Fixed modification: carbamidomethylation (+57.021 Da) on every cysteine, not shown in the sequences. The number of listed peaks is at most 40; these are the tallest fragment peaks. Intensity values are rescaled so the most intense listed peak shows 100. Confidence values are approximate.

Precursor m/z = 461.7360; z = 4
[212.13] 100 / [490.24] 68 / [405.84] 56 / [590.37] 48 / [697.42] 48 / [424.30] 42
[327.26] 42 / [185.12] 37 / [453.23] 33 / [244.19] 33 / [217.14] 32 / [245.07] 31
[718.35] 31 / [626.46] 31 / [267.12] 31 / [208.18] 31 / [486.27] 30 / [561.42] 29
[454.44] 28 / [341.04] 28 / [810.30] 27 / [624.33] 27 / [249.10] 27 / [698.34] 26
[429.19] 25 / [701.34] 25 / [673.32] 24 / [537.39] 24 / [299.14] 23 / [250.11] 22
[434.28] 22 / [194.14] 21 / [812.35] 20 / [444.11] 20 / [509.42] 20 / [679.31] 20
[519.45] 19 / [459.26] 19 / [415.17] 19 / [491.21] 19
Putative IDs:
1. AK[Label:13C(6)15N(2)]K[Label:13C(6)15N(2)]DDTDDEIAK[Label:13C(6)15N(2)]YDGK[Label:13C(6)15N(2)] (99%)
PTMs: a heavy SILAC label on K2, a heavy SILAC label on K3, a heavy SILAC label on K12 and a heavy SILAC label on K16
Molecular formula: C52[13C]24H122N12[15N]8O31
Calculated monoisotopic mass: 1842.9153 Da
Bond coverage: 10 of 15
Taxon: Homo sapiens
Observed mass: 1842.915 Da
Order not shown by the fragments: A1-K2, K3-D4, T6-D8, G15-K16
Ion assignments: 194.14 (y2-H2O), 208.18 (b2), 212.13 (y2), 327.26 (y3), 405.84 (y7++), 424.30 (y11+++), 453.23 (b8++), 459.26 (b4), 490.24 (y4), 491.21 (y4 isotope), 626.46 (y5), 679.31 (y6-H2O), 697.42 (y6), 698.34 (y6 isotope)

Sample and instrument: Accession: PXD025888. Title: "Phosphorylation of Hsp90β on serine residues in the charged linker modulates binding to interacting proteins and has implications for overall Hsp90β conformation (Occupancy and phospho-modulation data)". The biological material was derived from Homo sapiens. Analysis was carried out on Orbitrap Fusion. The fragment scans are low resolution (about ±0.5 m/z).